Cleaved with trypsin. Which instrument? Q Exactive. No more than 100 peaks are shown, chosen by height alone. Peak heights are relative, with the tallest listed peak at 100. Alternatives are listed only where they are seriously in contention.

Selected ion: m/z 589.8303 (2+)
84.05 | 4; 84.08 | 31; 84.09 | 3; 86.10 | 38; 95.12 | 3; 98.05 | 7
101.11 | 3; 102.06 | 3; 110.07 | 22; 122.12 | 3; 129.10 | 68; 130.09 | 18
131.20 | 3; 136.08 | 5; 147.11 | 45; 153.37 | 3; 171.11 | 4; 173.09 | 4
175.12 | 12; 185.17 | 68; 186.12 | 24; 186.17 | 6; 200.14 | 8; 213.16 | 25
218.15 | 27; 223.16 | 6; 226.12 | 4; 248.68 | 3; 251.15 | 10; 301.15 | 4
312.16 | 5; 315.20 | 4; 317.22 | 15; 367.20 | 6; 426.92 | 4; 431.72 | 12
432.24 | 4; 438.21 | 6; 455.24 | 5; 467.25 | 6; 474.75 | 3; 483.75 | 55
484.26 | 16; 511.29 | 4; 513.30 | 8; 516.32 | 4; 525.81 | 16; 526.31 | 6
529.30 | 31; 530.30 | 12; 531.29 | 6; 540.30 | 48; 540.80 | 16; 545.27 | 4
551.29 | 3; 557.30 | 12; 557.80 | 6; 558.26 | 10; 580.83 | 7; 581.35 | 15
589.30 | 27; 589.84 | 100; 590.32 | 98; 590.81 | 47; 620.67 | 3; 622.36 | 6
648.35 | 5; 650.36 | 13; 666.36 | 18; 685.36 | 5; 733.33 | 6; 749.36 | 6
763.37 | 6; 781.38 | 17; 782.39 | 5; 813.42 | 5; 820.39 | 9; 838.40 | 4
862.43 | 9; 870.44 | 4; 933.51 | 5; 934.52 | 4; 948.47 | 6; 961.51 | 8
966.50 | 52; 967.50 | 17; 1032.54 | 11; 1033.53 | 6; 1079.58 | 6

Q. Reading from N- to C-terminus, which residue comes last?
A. K, lysine.

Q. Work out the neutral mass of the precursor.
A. The m/z less the proton mass (1.00728), all multiplied by 2, is 1177.646 Da.

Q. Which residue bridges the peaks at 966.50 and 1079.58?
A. The two peaks differ by 113.08; this matches leucine or isoleucine (L/I), residue mass 113.08.

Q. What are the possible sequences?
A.
  VLGKDHPDVAK (0.99)

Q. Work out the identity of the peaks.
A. 129.10 y1-H2O; 185.17 a2; 483.75 y9^2; 966.50 y9; 540.30 y10^2; 147.11 y1; 86.10 immonium L/I; 84.08 immonium K-NH3; 529.30 y5; 218.15 y2; 213.16 b2; 186.12 int. GK; 110.07 immonium H; 666.36 y6; 130.09 y1-NH3; 781.38 y7; 967.50 y9+i; 540.80 y10^2+i; 484.26 y9^2+i; 317.22 y3; 650.36 b6; 530.30 y5+i; 431.72 b8^2; 1032.54 b10; 862.43 b8; 961.51 b9; 513.30 b5; 200.14 y2-H2O; 580.83 prec-H2O^2; 438.21 int. GKDH; 763.37 y7-H2O; 186.17 a2+i; 1079.58 y10; 531.29 y10-H2O^2; 622.36 a6; 933.51 a9; 455.24 y8^2; 648.35 y6-H2O; 312.16 int. PDV; 782.39 y7+i; 511.29 y5-H2O; 934.52 a9+i; 301.15 int. GKD; 171.11 int. LG; 474.75 y9-H2O^2; 101.11 immonium K